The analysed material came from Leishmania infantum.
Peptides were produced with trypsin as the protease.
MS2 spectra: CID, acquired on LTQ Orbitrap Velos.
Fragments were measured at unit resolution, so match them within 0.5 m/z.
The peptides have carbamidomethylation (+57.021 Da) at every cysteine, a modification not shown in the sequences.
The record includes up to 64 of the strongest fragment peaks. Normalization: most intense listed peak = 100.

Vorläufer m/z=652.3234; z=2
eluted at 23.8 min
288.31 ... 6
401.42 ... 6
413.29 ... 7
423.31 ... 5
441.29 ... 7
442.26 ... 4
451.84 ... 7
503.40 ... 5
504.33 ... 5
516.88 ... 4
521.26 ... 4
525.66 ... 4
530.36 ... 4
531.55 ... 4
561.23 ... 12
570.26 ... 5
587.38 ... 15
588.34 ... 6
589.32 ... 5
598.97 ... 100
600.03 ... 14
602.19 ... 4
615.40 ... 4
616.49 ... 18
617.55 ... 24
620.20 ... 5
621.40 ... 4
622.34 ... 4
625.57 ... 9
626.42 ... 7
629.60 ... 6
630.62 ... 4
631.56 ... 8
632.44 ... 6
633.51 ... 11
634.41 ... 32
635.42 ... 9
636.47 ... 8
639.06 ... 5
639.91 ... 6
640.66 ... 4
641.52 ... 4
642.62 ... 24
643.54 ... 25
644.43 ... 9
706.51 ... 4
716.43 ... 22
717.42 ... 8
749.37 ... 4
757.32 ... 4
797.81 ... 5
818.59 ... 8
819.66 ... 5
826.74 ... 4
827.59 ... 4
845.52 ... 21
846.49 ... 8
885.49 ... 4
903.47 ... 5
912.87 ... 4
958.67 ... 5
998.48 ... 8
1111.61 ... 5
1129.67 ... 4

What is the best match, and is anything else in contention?
EDTLEEDALIR (prob. 99%)

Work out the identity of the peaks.
288.31  y2+
401.42  y3+
441.29  b4-H2O+
587.38  y5+
643.54  precursor-H2O++
716.43  y6+
845.52  y7+
846.49  y7+ isotope
885.49  b8-H2O+
903.47  b8+
958.67  y8+
998.48  b9-H2O+
1111.61  b10-H2O+
1129.67  b10+